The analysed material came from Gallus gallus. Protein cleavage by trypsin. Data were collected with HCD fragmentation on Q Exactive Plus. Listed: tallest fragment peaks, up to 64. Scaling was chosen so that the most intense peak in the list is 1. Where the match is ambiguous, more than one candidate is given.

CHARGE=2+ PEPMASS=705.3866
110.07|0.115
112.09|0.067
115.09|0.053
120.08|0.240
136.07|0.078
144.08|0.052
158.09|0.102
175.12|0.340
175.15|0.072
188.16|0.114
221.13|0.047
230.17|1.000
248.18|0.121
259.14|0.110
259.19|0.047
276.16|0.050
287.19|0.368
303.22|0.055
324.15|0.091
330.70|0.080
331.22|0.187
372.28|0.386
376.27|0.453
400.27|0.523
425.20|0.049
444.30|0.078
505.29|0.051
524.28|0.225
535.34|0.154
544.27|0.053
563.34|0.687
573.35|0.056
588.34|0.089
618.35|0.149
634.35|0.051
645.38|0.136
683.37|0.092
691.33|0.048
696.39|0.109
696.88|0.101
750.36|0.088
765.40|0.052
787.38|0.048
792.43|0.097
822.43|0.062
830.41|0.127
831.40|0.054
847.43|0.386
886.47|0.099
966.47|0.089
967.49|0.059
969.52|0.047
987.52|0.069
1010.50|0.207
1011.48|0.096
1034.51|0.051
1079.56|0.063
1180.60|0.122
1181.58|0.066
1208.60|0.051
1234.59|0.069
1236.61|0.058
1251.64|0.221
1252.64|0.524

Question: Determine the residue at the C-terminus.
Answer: Arginine [R].

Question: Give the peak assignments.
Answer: 175.12 (y1), 276.16 (y2), 524.28 (y4), 847.43 (y7), 1010.50 (y8), 287.19 (b1), 400.27 (b2), 563.34 (b3), 158.09 (y1-NH3), 259.14 (y2-NH3), 830.41 (y7-NH3), 969.52 (b7-H2O), 259.19 (a1), 372.28 (a2), 535.34 (a3), 696.88 (parent-NH3 2+), 324.15 (internal-PPE), 425.20 (internal-PPET), 112.09 (immonium R-NH3), 120.08 (immonium F), 136.07 (immonium Y), 230.17 (intact tag)

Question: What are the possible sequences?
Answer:
  [TMT6plex]-GIYPPETFTR (99%)